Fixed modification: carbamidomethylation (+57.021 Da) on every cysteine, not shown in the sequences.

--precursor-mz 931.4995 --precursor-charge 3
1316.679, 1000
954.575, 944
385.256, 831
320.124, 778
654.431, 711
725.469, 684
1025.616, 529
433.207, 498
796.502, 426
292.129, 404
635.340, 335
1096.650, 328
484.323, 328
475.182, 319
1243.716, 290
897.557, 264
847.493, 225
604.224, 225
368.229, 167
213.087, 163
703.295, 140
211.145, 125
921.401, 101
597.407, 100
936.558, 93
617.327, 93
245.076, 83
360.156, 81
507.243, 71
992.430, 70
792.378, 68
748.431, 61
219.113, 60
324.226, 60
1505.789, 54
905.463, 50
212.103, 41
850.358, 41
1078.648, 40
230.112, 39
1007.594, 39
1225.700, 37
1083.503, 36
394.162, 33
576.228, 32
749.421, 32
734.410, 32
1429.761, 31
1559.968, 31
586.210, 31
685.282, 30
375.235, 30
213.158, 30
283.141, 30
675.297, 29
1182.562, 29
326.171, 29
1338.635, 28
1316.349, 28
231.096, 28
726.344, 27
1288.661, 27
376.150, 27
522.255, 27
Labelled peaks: y3 +PIR 385.256 | y4 +V 484.323 | y5 +L 597.407 | y6 +G 654.431 | y7 +A 725.469 | y8 +A 796.502 | y9 +T 897.557 | y10 +G 954.575 | y11 +A 1025.616 | y12 +A 1096.650 | y13 +F 1243.716 | b2 +VI 213.158 | b6 734.410 | b7 +L 847.493 | y3-NH3 368.229 | y10-H2O 936.558 | y11-H2O 1007.594 | y12-H2O 1078.648 | y13-H2O 1225.700 | b3-NH3 324.226 | int LP 211.145 | int AGT-H2O 212.103 | int PD 213.087 | int FA 219.113 | int AGT 230.112 | int TE 231.096 | int DE 245.076 | int LPD 326.171 | int PDF 360.156 | int YTE-H2O 376.150 | int YTE 394.162 | int PDFD 475.182 | int YTEL 507.243 | int KYTE 522.255 | int PDFDE 604.224 | int PDFDEV 703.295
First choice: VIKYTELPDFDEVFAAGTAAGLVPIR
Confidence: very strong, 99%
Chemical formula: C130H202N30O38 | Precursor mass error: -1.1 ppm | Backbone bonds with an ion: 14 of 25 | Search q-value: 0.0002 | Species: Verticillium dahliae | Measured neutral mass: 2791.477 Da | Residues the ladder does not order: V1-I2, K3-E6, P8-V13, P24-R26

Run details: Sample: Verticillium dahliae JR2. Sample conditions: strain: JR2; material: mycelium; medium: potato dextrose medium; time: 5 days growth; extract: GFP-Trap pull-down eluate. Proteins were digested with trypsin. Instrument | Q Exactive HF. Note that fragments of known charge are reported as if singly charged.